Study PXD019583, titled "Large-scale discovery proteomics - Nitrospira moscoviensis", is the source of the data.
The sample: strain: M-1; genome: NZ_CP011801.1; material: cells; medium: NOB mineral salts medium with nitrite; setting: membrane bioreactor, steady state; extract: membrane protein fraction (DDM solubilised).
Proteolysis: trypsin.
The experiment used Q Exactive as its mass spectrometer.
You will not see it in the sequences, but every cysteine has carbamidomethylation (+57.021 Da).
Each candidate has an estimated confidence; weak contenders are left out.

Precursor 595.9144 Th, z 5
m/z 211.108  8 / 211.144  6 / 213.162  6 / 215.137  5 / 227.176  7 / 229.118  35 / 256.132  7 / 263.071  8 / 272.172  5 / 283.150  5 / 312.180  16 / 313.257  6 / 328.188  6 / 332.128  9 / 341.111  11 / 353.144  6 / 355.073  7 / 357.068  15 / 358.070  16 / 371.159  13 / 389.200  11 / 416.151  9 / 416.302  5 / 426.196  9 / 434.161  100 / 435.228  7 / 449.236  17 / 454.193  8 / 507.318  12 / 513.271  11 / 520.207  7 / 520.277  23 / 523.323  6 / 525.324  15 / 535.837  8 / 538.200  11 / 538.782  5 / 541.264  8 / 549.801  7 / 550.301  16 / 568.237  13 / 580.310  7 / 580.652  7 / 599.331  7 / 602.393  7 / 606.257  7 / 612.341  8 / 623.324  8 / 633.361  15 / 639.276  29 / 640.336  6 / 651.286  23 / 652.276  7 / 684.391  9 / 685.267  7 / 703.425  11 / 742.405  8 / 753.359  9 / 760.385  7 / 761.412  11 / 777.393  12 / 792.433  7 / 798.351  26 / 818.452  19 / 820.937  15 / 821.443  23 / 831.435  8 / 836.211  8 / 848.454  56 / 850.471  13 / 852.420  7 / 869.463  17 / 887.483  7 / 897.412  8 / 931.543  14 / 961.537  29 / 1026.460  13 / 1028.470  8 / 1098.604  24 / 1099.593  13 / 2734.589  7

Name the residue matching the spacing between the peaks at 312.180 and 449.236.
That is a gap of 137.056, so it matches histidine (H) (residue mass 137.059).

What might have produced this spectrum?
IM[Oxidation]DFGAFVEVLPGTDGLVHISQLAHHR (confidence 0.99)

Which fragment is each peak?
312.180 y2, 449.236 y3, 520.277 y4, 633.361 y5, 761.412 y6, 848.454 y7, 961.537 y8, 1098.604 y9, 549.801 y9++, 599.331 y10++, 684.391 y12++, 792.433 y14++, 820.937 y15++, 869.463 y16++, 818.452 y23+++, 651.286 b6, 798.351 b7, 897.412 b8, 1026.460 b9, 831.435 y7-NH3, 256.132 int PGT, 328.188 int VEV, 371.159 int PGTD, 541.264 int PGTDGL, 821.443 y15++ 13C

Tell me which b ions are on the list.
b6, b7, b8 and b9.

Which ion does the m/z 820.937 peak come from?
At m/z 820.937: y15++, corresponding to the last 15 residues (GTDGLVHISQLAHHR), charge 2+.

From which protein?
Polyribonucleotide nucleotidyltransferase (pnp, A0A0K2GJQ2), residues 630 to 656.